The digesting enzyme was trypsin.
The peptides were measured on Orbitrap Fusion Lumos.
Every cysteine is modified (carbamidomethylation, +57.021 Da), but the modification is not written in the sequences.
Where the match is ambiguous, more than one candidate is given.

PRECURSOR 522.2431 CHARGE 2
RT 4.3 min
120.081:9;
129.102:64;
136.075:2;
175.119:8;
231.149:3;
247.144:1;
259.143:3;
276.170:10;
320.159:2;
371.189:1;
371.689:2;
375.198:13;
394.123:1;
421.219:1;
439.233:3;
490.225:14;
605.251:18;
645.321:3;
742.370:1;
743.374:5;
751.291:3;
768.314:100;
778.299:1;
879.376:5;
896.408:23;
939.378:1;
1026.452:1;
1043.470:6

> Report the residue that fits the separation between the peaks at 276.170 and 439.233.
The interval measures 163.063 and matches tyrosine (Y), residue mass 163.063.

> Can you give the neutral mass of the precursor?
1042.472 Da [(m/z − 1.00728) × 2].

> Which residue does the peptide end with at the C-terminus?
Arginine, written R.

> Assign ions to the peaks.
175.119 = y1 +R, 375.198 = y3 +AE, 490.225 = y4 +D, 605.251 = y5 +D, 768.314 = y6 +Y, 896.408 = y7 +K, 276.170 = b2 +FK, 439.233 = b3 +Y, 751.291 = y6-NH3, 879.376 = y7-NH3, 259.143 = b2-NH3, 421.219 = b3-H2O, 394.123 = internal-YDD, 120.081 = imm(F), 136.075 = imm(Y)

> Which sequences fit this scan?
* FKYDDAER | near certain, 99%

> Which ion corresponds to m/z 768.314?
What appears at m/z 768.314 is y6, namely the last 6 residues (YDDAER), charge 1+.

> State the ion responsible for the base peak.
The m/z 768.314 peak is y6, meaning the last 6 residues (YDDAER), charge 1+.

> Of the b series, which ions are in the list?
b2 and b3.